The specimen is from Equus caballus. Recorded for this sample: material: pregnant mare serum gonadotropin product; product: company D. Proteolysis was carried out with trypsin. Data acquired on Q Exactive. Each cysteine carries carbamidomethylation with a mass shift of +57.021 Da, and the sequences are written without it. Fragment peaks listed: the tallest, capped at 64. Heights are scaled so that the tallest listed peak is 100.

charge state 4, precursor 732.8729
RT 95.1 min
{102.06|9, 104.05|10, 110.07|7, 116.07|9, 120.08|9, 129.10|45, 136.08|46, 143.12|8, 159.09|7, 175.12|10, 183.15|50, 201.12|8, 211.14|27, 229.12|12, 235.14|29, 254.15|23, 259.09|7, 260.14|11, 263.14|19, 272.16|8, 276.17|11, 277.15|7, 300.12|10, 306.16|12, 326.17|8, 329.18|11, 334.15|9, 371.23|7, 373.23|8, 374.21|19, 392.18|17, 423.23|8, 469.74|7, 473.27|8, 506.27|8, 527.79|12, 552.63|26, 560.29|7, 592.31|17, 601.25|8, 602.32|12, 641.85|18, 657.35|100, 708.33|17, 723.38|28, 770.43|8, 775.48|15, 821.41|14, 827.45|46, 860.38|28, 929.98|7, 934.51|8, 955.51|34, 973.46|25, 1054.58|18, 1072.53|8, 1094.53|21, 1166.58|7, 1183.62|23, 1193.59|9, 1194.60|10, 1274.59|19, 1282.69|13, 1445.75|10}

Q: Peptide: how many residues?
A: It has 25 residues.

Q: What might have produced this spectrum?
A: MKINNEEIVSDPIYVEVQGLPHFTR (prob. 90%)

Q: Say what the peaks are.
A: 102.06 is imm E, 104.05 is imm M, 110.07 is imm H, 120.08 is imm F, 136.08 is imm Y, 175.12 is y1, 183.15 is int(PI-CO), 201.12 is int(VE-CO), 211.14 is int(PI), 229.12 is int(VE), 235.14 is int(YV-CO), 259.09 is int(EE), 260.14 is b2, 263.14 is int(YV), 276.17 is y2, 277.15 is int(IY), 300.12 is int(SDP), 326.17 is int(DPI), 329.18 is y5 2+, 373.23 is b3, 374.21 is int(PIY), 392.18 is int(YVE), 423.23 is y3, 469.74 is y8-NH3 2+, 473.27 is int(PIYV), 527.79 is y9 2+, 552.63 is y14 3+, 560.29 is y4, 592.31 is y10 2+, 602.32 is int(PIYVE), 641.85 is y11 2+, 657.35 is y5, 723.38 is y12 2+, 770.43 is y6, 827.45 is y7, 955.51 is y8, 1054.58 is y9, 1183.62 is y10, 1282.69 is y11, 1445.75 is y12

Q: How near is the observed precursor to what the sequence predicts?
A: Compared with the calculated m/z (732.8786), the error amounts to -7.7 ppm.

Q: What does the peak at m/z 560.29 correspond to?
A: The peak at m/z 560.29 is y4: the last 4 residues (HFTR), charge 1+.